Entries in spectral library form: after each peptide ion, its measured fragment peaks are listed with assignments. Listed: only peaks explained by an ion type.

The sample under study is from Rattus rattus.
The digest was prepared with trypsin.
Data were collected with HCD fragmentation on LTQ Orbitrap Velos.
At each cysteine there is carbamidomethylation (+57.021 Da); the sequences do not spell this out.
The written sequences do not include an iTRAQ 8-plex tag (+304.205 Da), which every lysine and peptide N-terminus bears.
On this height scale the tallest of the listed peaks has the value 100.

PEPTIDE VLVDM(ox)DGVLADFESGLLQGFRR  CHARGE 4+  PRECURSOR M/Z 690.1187
175.12 = 23 [y1]
300.16 = 13 [internal-LAD]
305.21 = 16 [tag ion]
404.28 = 100 [b1]
517.36 = 83 [b2]
616.43 = 33 [b3]
646.35 = 13 [y5-NH3]
655.35 = 92 [y11(2+)]
712.87 = 27 [y12(2+)]
731.46 = 18 [b4]
748.38 = 46 [y13(2+)]
759.43 = 15 [y6-NH3]
804.93 = 89 [y14(2+)]
882.97 = 18 [y16(2+)]
883.47 = 28 [y16(2+) isotope]
1016.57 = 14 [y9-NH3]
1050.54 = 14 [b7]
Certainty: 0.99

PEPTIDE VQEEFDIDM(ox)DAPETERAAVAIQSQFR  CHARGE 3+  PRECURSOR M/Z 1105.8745
112.09 = 7 [imm(R-NH3)]
158.09 = 22 [y1-NH3]
175.12 = 45 [y1]
198.09 = 10 [internal-QS-H2O]
216.10 = 13 [internal-QS]
227.10 = 17 [internal-PE]
231.10 = 7 [internal-ET]
242.15 = 11 [internal-IQ]
263.10 = 12 [internal-FD]
305.16 = 21 [y2-NH3]
305.21 = 24 [tag ion]
322.19 = 11 [y2]
376.28 = 25 [a1]
404.28 = 100 [b1]
504.35 = 7 [a2]
532.33 = 25 [b2]
623.87 = 16 [y11(2+)]
661.38 = 24 [b3]
665.33 = 13 [y5]
688.37 = 9 [y12(2+)]
738.90 = 24 [y13(2+)]
778.43 = 9 [y6]
790.42 = 20 [b4]
849.46 = 32 [y7]
878.46 = 17 [y16-H2O(2+)]
887.47 = 98 [y16(2+)]
948.52 = 14 [y8]
1019.56 = 24 [y9]
1020.55 = 10 [y9 isotope]
1052.52 = 23 [b6]
1090.60 = 23 [y10]
Certainty: 0.99